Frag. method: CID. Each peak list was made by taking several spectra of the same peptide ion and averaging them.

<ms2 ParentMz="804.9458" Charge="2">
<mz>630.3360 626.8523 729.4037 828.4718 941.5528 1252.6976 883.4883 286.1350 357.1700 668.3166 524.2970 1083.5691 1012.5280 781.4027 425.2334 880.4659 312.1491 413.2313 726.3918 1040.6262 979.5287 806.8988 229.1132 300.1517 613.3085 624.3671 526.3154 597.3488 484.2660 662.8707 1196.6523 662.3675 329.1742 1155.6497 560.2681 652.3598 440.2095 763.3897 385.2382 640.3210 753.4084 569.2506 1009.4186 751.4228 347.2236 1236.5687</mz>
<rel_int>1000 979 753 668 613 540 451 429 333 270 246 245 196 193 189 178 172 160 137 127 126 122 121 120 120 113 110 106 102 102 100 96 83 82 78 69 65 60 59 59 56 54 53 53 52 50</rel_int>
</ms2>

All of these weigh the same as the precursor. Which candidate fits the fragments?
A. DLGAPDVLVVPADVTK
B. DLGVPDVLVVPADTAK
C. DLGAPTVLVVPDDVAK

A = DLGAPDVLVVPADVTK.

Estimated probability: 99%
Fragment annotation: 630.3360 -> y6, 626.8523 -> y12(2+), 729.4037 -> y7, 828.4718 -> y8, 941.5528 -> y9, 1252.6976 -> y12, 286.1350 -> b3, 357.1700 -> b4, 668.3166 -> b7, 524.2970 -> int(PDVLV), 781.4027 -> b8, 425.2334 -> int(PDVL), 880.4659 -> b9, 312.1491 -> int(PDV), 1040.6262 -> y10, 979.5287 -> b10, 229.1132 -> b2, 613.3085 -> y6-NH3, 662.8707 -> y13(2+) isotope, 662.3675 -> y13(2+), 329.1742 -> a4, 1155.6497 -> y11, 763.3897 -> b8-H2O, 640.3210 -> a7, 753.4084 -> a8, 569.2506 -> b6, 347.2236 -> y3